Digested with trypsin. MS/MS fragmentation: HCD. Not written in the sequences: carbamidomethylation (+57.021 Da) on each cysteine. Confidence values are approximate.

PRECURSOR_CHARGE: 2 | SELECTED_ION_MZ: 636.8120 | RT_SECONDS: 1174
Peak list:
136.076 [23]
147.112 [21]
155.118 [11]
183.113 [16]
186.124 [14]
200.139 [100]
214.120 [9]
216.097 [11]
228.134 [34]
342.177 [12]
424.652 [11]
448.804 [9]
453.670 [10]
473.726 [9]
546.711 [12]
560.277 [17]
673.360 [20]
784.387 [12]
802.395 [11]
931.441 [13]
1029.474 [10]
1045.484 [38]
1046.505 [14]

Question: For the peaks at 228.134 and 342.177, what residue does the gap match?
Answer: Observed 114.043, residue mass 114.043, matched to asparagine (N).

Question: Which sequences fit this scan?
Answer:
1) NLNEELNNANK: 0.99

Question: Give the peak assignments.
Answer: 200.139 -> a2, 1045.484 -> y9, 228.134 -> b2, 147.112 -> y1, 673.360 -> y6, 560.277 -> y5, 931.441 -> y8, 342.177 -> b3, 784.387 -> y7-18, 802.395 -> y7

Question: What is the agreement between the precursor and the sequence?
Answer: The m/z should be 636.8126 in theory, so the error is -0.9 ppm.